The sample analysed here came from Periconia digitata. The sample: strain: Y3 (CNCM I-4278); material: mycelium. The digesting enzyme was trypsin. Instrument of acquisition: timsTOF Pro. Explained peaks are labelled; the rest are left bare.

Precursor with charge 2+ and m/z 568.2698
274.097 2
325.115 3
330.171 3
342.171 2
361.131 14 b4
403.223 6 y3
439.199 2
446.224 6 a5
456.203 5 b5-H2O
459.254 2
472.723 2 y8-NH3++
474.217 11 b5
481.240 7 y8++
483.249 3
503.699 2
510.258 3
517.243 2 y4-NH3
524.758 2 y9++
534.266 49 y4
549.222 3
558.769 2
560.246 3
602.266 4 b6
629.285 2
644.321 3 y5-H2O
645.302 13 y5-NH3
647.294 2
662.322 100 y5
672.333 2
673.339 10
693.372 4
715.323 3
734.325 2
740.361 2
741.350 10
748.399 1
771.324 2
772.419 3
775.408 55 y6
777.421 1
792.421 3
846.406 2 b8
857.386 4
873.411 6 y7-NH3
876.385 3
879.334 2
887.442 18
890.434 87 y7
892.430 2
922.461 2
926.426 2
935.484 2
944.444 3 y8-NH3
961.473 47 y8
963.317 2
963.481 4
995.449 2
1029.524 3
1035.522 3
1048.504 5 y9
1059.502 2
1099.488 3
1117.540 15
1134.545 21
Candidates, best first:
1. SSADLQMLDR (very high)
Modified residues: none
Elemental formula: C45H78N14O18S
Theoretical neutral mass: 1134.5339 Da
Cleavages seen: 8 of 9
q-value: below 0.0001
Protein: Anamorsin homolog (PDIGIT_LOCUS11209, A0A9W4UKX7)
Location: 31-40
Organism: Periconia digitata
Stretches of unproven order: D9-R10